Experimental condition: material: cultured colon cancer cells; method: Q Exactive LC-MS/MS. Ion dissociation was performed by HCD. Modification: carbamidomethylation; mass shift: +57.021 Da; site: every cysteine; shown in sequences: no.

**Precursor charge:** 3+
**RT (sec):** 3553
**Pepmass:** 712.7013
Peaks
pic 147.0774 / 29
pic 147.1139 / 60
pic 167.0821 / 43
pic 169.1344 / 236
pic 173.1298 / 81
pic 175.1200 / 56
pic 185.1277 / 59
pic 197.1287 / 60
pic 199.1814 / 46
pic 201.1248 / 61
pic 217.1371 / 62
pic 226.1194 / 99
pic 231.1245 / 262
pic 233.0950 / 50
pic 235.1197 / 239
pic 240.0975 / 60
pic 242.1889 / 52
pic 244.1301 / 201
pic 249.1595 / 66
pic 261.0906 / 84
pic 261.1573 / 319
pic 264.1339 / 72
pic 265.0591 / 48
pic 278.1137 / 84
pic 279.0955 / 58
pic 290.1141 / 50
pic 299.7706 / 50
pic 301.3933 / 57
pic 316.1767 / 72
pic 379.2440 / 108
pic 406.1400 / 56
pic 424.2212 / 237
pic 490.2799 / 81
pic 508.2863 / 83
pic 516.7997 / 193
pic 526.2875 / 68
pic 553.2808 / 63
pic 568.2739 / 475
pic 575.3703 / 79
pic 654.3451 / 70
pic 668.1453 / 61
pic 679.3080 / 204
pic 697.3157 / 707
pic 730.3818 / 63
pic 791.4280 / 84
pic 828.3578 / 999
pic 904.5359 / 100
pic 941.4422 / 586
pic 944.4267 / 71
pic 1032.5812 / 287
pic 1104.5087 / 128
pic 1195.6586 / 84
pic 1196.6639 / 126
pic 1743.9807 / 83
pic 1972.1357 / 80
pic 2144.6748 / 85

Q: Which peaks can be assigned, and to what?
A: 147.1139 is y1 +K | 261.1573 is y2 +N | 424.2212 is y3 +Y | 568.2739 is y5 +GS | 697.3157 is y6 +E | 828.3578 is y7 +M | 941.4422 is y8 +L | 1104.5087 is y9 +Y | 242.1889 is b2 +IK | 379.2440 is b3 +H | 575.3703 is b5 +PV | 904.5359 is b8 +SLE | 1032.5812 is b9 +Q | 516.7997 is b9^2 | 1195.6586 is b10 +Y | 244.1301 is y2-17 | 679.3080 is y6-18 | 508.2863 is b9-17^2 | 169.1344 is internal PV-28 | 173.1298 is internal SL-28 | 197.1287 is internal PV | 201.1248 is internal SL | 233.0950 is internal ME-28 | 235.1197 is internal HP | 261.0906 is internal ME | 278.1137 is internal YN | 526.2875 is internal PVSLE | 654.3451 is internal PVSLEQ

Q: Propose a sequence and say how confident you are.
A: IKHPVSLEQYLMEGSYNK
Match probability: 0.99

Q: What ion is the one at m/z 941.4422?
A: m/z 941.4422: y8, the last 8 residues (LMEGSYNK), charge 1+.

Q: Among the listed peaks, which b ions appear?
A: b2, b3, b5, b8, b9 and b10.

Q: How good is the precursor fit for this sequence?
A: The theoretical m/z is 712.6980, which gives an error of +4.7 ppm.

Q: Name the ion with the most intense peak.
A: Peak m/z 828.3578 -> y7: the last 7 residues (MEGSYNK), charge 1+.